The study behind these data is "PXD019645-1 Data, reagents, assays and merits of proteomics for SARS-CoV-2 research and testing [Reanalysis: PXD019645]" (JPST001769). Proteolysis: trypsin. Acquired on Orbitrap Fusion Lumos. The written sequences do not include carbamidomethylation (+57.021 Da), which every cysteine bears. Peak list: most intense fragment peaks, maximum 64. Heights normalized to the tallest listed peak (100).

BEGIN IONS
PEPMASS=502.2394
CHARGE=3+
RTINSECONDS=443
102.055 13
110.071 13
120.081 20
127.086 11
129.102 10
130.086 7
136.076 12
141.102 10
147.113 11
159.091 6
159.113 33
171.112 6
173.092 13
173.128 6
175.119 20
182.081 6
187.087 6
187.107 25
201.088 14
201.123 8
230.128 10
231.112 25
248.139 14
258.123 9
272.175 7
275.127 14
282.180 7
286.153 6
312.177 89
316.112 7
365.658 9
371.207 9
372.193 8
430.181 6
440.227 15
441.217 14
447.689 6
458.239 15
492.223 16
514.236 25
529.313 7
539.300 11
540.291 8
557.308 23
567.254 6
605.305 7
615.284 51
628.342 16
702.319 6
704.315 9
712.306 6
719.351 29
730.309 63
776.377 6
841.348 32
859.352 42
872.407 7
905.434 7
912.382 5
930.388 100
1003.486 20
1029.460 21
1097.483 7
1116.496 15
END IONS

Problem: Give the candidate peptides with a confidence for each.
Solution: QFLSVAEDTSDHR (99%)

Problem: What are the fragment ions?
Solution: 930.388 is y8; 312.177 is y2; 730.309 is y6; 615.284 is y5; 859.352 is y7; 159.113 is internal SV-CO; 841.348 is y7-H2O; 514.236 is y4; 187.107 is internal SV; 557.308 is b5-H2O; 1029.460 is y9; 120.081 is imm F; 175.119 is y1; 628.342 is b6-H2O; 458.239 is b4-H2O; 1116.496 is y10; 248.139 is a2; 201.088 is internal AE; 173.092 is internal AE-CO; 102.055 is imm E; 110.071 is imm H; 365.658 is y6++; 371.207 is b3-H2O; 258.123 is b2-H2O; 201.123 is internal LS; 372.193 is b3-NH3; 872.407 is b8-H2O; 316.112 is internal AED; 173.128 is internal LS-CO; 712.306 is y6-H2O; 171.112 is internal VA; 430.181 is y7++; 912.382 is y8-H2O